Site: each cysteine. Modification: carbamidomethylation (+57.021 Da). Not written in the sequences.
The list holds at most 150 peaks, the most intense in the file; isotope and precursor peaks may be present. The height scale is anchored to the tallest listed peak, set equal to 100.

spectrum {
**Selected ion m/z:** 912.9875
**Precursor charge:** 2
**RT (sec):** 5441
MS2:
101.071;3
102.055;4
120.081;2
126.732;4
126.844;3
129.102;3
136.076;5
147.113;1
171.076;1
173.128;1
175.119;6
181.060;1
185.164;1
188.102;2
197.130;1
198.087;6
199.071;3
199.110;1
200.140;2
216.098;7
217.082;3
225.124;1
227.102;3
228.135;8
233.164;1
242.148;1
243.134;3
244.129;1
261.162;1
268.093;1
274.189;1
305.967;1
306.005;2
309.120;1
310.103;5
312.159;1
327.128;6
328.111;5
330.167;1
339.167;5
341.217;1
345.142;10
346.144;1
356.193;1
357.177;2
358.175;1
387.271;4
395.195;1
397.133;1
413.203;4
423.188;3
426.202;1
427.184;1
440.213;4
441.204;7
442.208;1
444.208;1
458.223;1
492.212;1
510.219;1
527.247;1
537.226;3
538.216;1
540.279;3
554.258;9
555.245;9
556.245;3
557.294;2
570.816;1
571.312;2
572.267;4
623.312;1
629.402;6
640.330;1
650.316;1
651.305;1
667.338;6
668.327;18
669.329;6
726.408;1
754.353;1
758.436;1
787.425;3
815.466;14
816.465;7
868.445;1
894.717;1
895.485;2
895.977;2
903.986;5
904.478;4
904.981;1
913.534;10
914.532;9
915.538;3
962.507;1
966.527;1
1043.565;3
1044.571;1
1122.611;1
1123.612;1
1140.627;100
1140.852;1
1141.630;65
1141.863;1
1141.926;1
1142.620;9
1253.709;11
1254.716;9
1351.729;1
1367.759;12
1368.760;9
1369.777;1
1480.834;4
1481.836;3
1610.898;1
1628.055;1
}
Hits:
#1 QSELNLPEVGELELVR, probability 99%
PTMs: none; Calculated monoisotopic mass: 1823.9629 Da; Error: -1.3 ppm; Matched intensity: 76%; Bond coverage: 12 of 15; From protein: Probable glycine dehydrogenase (decarboxylating) subunit 2 (gcvPB, Q186L4); Position in protein: 42-57; Protein's organism: Clostridioides difficile; Observed mass: 1823.960 Da
Peak labels: 101.071 [a1]; 102.055 [E immonium]; 175.119 [y1]; 188.102 [a2]; 198.087 [b2-H2O]; 199.071 [b2-NH3]; 199.110 [int. PE-CO]; 200.140 [int. LN-CO]; 216.098 [b2]; 217.082 [int. SE]; 225.124 [int. EL-H2O]; 227.102 [int. PE]; 228.135 [int. LN]; 243.134 [int. EL]; 274.189 [y2]; 327.128 [b3-H2O]; 328.111 [b3-NH3]; 330.167 [int. SEL]; 339.167 [int. ELN-H2O]; 341.217 [int. LNL]; 345.142 [b3]; 346.144 [b3 13C]; 357.177 [int. ELN]; 387.271 [y3]; 440.213 [b4-H2O]; 441.204 [b4-NH3]; 442.208 [b4-NH3 13C]; 444.208 [int. SELN]; 458.223 [b4]; 554.258 [b5-H2O]; 555.245 [b5-NH3]; 556.245 [b5-NH3 13C]; 570.816 [y10++]; 572.267 [b5]; 629.402 [y5]; 667.338 [b6-H2O]; 668.327 [b6-NH3]; 669.329 [b6-NH3 13C]; 758.436 [y6]; 815.466 [y7]; 816.465 [y7 13C]; 903.986 [parent-H2O++]; 1043.565 [y9]; 1044.571 [y9 13C]; 1122.611 [y10-H2O]; 1123.612 [y10-NH3]; 1140.627 [y10]; 1141.630 [y10 13C]; 1253.709 [y11]; 1254.716 [y11 13C]; 1367.759 [y12]; 1368.760 [y12 13C]; 1480.834 [y13]; 1481.836 [y13 13C]

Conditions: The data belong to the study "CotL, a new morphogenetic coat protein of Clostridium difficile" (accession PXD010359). The sample originates from Clostridioides difficile 630. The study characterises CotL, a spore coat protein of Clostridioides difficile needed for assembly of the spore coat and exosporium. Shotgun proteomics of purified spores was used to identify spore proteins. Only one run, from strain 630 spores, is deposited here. Recorded for this sample: strain: 630; material: spores; extract: total spore proteins, urea 8 M. The protease here was trypsin. Spectra were acquired by HCD fragmentation; the instrument was Q Exactive HF.